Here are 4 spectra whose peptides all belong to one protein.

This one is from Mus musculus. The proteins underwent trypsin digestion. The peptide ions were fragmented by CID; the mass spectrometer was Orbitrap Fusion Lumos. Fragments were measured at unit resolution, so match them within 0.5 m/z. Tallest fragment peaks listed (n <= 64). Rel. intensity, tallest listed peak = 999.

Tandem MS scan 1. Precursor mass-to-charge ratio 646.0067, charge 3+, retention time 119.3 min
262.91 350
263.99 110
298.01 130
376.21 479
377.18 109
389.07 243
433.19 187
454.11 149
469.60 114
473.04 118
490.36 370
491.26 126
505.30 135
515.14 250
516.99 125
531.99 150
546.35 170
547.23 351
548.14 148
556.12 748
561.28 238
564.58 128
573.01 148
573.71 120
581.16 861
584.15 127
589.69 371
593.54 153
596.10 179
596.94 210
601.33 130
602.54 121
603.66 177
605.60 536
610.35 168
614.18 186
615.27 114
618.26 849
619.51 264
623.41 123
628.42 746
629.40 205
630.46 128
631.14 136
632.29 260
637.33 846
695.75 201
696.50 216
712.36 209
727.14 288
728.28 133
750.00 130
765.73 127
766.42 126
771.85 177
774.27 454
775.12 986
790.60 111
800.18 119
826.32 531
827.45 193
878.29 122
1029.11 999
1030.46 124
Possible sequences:
- DC(+57.02)IPQIVTDYLQNK(+229.16) (very strong, 99%)
Fragment annotation: 376.21 y1 +K(+229.16); 490.36 y2 +N; 618.26 y3 +Q; 505.30 y6 2+ +DYL; 556.12 y7 2+ +T; 605.60 y8 2+ +V; 774.27 y11 2+ +PQI; 389.07 b3 +DC(+57.02)I; 614.18 b5 +PQ; 826.32 b7 +IV; 603.66 b10 2+ +TDY; 377.18 y1 isotope; 491.26 y2 isotope; 827.45 b7 isotope

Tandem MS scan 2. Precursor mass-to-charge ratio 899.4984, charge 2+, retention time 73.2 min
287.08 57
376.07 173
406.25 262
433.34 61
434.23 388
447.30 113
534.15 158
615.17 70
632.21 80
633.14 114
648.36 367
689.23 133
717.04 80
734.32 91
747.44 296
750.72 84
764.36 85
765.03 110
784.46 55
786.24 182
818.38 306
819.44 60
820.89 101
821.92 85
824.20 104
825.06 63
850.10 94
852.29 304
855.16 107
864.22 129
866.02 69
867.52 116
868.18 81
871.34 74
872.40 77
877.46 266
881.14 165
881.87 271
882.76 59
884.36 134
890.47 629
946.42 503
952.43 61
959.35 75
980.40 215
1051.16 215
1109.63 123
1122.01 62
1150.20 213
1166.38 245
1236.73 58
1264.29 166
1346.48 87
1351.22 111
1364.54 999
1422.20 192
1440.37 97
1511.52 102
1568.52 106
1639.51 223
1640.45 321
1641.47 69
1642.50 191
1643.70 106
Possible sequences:
- (+229.16)-GFPTGYGAAVNSAK(+229.16) (very strong, 99%)
Fragment annotation: 376.07 y1 +K(+229.16); 447.30 y2 +A; 534.15 y3 +S; 648.36 y4 +N; 747.44 y5 +V; 818.38 y6 +A; 946.42 y8 +GA; 1109.63 y9 +Y; 1166.38 y10 +G; 1364.54 y12 +PT; 1511.52 y13 +F; 287.08 b1 +(+229.16)-G; 434.23 b2 +F; 632.21 b4 +PT; 689.23 b5 +G; 852.29 b6 +Y; 980.40 b8 +GA; 1051.16 b9 +A; 1150.20 b10 +V; 1264.29 b11 +N; 871.34 y7-H2O; 872.40 y7-NH3; 1346.48 y12-H2O; 615.17 b4-NH3; 406.25 a2; 824.20 a6; 952.43 a8; 890.47 precursor-H2O 2+; 819.44 y6 isotope

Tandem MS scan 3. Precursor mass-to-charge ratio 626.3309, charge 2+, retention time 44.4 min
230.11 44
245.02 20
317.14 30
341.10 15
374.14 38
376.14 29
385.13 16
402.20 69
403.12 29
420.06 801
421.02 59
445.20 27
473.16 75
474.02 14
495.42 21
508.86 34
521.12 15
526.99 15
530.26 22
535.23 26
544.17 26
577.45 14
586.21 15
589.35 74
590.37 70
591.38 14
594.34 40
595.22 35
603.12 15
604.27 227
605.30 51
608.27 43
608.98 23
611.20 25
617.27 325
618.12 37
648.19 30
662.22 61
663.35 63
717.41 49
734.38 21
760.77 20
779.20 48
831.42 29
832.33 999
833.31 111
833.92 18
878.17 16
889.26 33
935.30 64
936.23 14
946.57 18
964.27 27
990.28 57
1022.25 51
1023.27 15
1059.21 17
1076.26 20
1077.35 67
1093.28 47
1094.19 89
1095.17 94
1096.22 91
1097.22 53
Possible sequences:
- (+229.16)-SGVMLDGTSR (very strong, 99%)
Fragment annotation: 420.06 y4; 535.23 y5 +D; 648.19 y6 +L; 779.20 y7 +M; 935.30 y9 +GV; 317.14 b1 +(+229.16)-S; 374.14 b2 +G; 473.16 b3 +V; 604.27 b4 +M; 717.41 b5 +L; 832.33 b6 +D; 889.26 b7 +G; 990.28 b8 +T; 1077.35 b9 +S; 245.02 y2-NH3; 586.21 b4-H2O; 445.20 a3; 617.27 precursor-H2O 2+; 421.02 y4 isotope; 474.02 b3 isotope; 605.30 b4 isotope; 833.31 b6 isotope; 936.23 y9 isotope

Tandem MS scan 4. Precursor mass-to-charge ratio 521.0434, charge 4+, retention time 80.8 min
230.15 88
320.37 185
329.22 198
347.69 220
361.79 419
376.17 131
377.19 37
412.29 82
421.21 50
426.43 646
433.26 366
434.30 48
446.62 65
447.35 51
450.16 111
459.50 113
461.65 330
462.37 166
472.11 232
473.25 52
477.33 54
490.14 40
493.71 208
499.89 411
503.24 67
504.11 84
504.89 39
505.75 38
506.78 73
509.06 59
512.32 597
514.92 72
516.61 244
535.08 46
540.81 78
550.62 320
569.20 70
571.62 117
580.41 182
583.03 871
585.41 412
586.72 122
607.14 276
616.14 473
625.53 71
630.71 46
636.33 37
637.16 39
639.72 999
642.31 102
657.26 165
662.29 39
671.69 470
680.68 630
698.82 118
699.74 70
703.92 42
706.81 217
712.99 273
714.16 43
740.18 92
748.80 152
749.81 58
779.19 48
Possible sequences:
- (+229.16)-NQLHEALELFHSGK(+229.16) (very strong, 99%)
Fragment annotation: 376.17 y1 +K(+229.16); 433.26 y2 +G; 657.26 y4 +HS; 329.22 y4 2+; 459.50 y6 2+ +LF; 580.41 y8 2+ +LE; 616.14 y9 2+ +A; 680.68 y10 2+ +E; 748.80 y11 2+ +H; 499.89 y11 3+; 472.11 b2 +(+229.16)-NQ; 585.41 b3 +L; 361.79 b4 2+ +H; 426.43 b5 2+ +E; 461.65 b6 2+ +A; 583.03 b8 2+ +LE; 639.72 b9 2+ +L; 712.99 b10 2+ +F; 550.62 b12 3+ +HS; 503.24 y3-NH3; 516.61 precursor-H2O 4+; 377.19 y1 isotope; 434.30 y2 isotope; 473.25 b2 isotope

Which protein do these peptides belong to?
Alcohol dehydrogenase 6A (class V) (Adh6a, E9Q5Z6).

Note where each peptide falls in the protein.
SGVMLDGTSR (121-130), GFPTGYGAAVNSAK (176-189), DCIPQIVTDYLQNK (327-340), NQLHEALELFHSGK (354-367).

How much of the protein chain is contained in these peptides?
Together they cover 52 out of 375 residues (14%).